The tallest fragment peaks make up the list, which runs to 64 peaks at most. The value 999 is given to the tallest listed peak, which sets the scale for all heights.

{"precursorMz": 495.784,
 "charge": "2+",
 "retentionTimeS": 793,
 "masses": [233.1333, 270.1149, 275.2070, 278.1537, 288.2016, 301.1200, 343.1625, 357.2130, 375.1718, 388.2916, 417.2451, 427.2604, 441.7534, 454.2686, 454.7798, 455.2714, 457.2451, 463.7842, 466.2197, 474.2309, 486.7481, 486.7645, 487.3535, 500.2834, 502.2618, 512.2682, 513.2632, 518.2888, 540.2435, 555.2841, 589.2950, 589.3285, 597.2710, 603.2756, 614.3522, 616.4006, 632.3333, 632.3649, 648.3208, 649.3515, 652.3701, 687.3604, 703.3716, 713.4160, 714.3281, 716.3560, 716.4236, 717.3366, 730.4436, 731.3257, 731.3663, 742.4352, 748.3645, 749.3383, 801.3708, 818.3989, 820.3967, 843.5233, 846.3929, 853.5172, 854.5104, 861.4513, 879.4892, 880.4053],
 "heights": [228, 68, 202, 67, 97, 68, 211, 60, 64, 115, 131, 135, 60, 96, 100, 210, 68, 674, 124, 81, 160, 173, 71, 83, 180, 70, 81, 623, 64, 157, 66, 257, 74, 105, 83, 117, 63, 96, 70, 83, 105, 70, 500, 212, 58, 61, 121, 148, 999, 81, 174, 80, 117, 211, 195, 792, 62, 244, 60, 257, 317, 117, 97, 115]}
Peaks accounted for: y6+ at 730.4436 | precursor-CH4SO++ at 463.7842 | y7+ at 843.5233 | a2+ at 233.1333 | y6-NH3+ at 713.4160 | NEV internal at 343.1625 | y2+ at 275.2070 | y5+ at 616.4006 | y3+ at 388.2916 | b5+ at 603.2756 | y4+ at 487.3535 | b3+ at 375.1718 | b6+ at 716.3560 | y6-NH3++ at 357.2130
Candidates: {"M[Oxidation]INEVIKK": 0.99}
Formula: C43H79N11O13S
Calculated monoisotopic mass: 989.5580 Da
Backbone bonds with an ion: 6 of 7
Observed mass: 989.553 Da
Order taken from the database: none
Another precursor seems to contribute: ATDNATELR/2 at m/z 495.74, with y2+ at 288.2016 | y3+ at 417.2451 | y4+ at 518.2888 | y5+ at 589.3285 | y6+ at 703.3716 | y7+ at 818.3989

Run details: Origin (species): Flavobacterium sp. F52. Recorded for this sample: material: whole cells; medium: minimal A medium with glucose. Peptides were generated by digestion with trypsin. Measurements were performed with Orbitrap Fusion as the instrument.